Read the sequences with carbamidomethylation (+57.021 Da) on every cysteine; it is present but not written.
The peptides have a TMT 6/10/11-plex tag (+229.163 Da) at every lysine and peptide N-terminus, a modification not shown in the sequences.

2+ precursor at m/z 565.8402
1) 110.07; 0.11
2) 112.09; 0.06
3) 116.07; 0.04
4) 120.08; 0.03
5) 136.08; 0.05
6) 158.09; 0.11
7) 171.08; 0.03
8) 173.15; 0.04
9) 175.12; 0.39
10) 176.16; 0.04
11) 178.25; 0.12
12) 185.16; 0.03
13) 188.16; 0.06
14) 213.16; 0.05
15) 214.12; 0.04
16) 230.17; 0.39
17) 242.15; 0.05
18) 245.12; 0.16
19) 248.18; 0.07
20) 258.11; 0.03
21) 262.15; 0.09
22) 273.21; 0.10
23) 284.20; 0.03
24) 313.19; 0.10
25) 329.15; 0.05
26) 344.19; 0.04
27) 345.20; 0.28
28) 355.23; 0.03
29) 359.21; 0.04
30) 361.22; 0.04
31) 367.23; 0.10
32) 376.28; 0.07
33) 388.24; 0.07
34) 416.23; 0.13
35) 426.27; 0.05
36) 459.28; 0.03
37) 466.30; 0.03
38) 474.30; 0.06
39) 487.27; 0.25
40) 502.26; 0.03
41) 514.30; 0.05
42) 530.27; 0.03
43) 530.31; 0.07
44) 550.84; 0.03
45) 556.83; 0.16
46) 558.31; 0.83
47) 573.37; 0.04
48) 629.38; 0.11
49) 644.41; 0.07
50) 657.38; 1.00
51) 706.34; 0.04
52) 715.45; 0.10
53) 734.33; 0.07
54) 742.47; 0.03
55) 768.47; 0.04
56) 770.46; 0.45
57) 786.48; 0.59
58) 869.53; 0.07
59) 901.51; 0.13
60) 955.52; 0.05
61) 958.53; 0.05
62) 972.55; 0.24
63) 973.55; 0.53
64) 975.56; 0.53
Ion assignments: 175.12 = y1+, 262.15 = y2+, 361.22 = y3+, 474.30 = y4+, 573.37 = y5+, 644.41 = y6+, 715.45 = y7+, 786.48 = y8+, 345.20 = b1+, 416.23 = b2+, 487.27 = b3+, 558.31 = b4+, 657.38 = b5+, 770.46 = b6+, 869.53 = b7+, 158.09 = y1-NH3+, 245.12 = y2-NH3+, 344.19 = y3-NH3+, 768.47 = y8-H2O+, 388.24 = a2+, 459.28 = a3+, 530.31 = a4+, 629.38 = a5+, 742.47 = a6+, 556.83 = precursor-H2O++, 185.16 = int(VL-CO), 213.16 = int(VL), 214.12 = int(AAA), 242.15 = int(AAV), 284.20 = int(AVL), 313.19 = int(AAAV), 355.23 = int(AAVL), 112.09 = immonium R-NH3, 230.17 = cleaved tag
Proposed peptides:
1) DAAAVLVSR	0.99
PTMs: only the fixed ones
Chemical formula: C46[13C]4H88N13[15N]O15
Intensity explained: 68%
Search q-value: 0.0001
Protein: Tubulin-specific chaperone D (TBCD, Q9BTW9)
Position in protein: 205-213

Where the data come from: The analysed material came from Homo sapiens. Sample details: material: secretome (cell culture supernatant). Digestion: trypsin. Note that the instrument was Q Exactive.